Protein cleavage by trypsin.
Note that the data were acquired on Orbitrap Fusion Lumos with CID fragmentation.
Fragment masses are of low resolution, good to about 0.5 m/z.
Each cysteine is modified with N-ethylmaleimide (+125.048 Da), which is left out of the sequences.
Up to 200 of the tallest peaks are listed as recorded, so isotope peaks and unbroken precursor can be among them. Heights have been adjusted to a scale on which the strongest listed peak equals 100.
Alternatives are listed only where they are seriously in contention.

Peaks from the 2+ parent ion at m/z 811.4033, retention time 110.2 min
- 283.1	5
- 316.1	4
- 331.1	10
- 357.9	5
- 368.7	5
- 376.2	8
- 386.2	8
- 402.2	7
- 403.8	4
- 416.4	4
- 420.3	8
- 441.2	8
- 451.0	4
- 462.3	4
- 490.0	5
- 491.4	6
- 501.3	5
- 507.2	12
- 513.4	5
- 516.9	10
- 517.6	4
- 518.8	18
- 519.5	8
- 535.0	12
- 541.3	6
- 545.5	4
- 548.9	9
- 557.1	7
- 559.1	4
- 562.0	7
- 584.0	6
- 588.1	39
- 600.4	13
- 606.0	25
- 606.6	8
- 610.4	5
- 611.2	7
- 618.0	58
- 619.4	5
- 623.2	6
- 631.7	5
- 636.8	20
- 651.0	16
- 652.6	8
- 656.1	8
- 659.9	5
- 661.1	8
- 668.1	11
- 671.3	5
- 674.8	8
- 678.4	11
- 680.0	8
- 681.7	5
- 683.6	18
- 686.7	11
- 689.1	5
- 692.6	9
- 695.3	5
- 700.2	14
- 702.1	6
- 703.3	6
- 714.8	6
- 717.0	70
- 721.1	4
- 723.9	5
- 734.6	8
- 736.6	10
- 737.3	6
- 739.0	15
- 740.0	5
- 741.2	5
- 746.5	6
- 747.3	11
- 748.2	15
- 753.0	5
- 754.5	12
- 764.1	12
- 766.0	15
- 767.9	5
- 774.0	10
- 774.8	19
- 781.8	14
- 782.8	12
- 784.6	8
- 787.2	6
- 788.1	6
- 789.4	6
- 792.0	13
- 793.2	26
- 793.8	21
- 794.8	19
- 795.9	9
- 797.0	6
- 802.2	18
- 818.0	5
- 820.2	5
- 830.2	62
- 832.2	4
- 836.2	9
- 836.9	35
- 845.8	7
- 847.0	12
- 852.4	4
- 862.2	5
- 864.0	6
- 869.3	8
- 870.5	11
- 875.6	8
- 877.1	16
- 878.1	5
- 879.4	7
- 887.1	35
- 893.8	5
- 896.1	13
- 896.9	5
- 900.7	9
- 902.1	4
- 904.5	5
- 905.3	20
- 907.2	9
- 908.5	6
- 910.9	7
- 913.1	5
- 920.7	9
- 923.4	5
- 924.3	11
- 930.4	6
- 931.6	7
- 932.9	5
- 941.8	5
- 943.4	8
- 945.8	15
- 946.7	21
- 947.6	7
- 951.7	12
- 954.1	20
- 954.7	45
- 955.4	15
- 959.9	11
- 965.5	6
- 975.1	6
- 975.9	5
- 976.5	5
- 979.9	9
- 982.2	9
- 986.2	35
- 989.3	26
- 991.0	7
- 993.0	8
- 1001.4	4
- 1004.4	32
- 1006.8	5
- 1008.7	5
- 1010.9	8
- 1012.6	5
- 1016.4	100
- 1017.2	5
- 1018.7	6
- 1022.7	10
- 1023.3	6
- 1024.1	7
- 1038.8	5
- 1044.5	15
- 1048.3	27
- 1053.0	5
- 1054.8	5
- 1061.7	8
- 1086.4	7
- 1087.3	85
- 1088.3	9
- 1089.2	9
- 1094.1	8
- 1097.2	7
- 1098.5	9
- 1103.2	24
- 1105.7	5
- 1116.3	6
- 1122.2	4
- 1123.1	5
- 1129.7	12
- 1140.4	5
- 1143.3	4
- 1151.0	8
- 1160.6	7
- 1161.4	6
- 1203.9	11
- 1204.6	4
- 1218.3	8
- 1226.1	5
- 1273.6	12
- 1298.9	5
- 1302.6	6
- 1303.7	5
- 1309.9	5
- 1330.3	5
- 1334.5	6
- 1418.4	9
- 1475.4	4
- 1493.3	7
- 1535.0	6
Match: FGSGWAWLVVDEAGK
Confidence: confident
Alternative assignments: nothing close
Chemical formula: C77H108N18O21
Mass error: -1.0 ppm
Intensity explained: 29%
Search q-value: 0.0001
Identified fragments: 1016.4 -> y9; 1087.3 -> y10; 717.0 -> y7; 830.2 -> y8; 618.0 -> y6; 588.1 -> b6-H2O; 986.2 -> b9-H2O; 1004.4 -> b9; 606.0 -> b6; 1103.2 -> b10; 905.3 -> b8; 802.2 -> precursor-H2O²⁺; 1273.6 -> y11; 535.0 -> b5; 1418.4 -> b13; 1088.3 -> y10 iso1; 1218.3 -> b11; 1017.2 -> y9 iso1; 1475.4 -> b14